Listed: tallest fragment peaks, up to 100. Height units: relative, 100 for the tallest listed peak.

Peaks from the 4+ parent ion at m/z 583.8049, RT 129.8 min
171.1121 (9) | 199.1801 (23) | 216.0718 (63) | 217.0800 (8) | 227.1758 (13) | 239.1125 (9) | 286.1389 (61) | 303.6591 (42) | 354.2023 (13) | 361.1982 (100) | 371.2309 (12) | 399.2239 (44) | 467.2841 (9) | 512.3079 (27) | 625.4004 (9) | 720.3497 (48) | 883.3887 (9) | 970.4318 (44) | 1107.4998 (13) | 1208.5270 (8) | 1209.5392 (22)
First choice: LGDLLLASEVITHSYPFDWR - 0.99
Chemical formula: C109H162N26O31 | Calculated monoisotopic mass: 2331.1899 Da | Mass error: +0.2 ppm | Share of listed intensity explained: 73% | Bonds covered: 10 of 19 | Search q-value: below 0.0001 | Protein: Isoleucine--tRNA ligase (ileS, Q8DVD3) | Species: Streptococcus mutans | Observed mass: 2331.190 Da | Stretches of unproven order: L1-G2, A7-I11, S14-Y15, P16-D18, W19-R20
Assignments: b2 at 171.1121; internal-LL-CO at 199.1801; internal-SE at 217.0800; internal-LL at 227.1758; internal-TH at 239.1125; b3 at 286.1389; y2 at 361.1982; a4 at 371.2309; b4 at 399.2239; b5 at 512.3079; b6 at 625.4004; y5 at 720.3497; y7 at 970.4318; y8 at 1107.4998; y9 at 1208.5270

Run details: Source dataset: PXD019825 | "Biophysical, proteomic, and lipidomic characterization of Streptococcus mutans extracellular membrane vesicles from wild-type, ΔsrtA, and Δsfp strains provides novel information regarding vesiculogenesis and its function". Sampled organism(s): Streptococcus mutans serotype C. Sample conditions: material: cytoplasmic membrane; medium: Terleckyj defined medium; genotype: wild type. The digesting enzyme was trypsin. Mass spectrometer used: Q Exactive HF.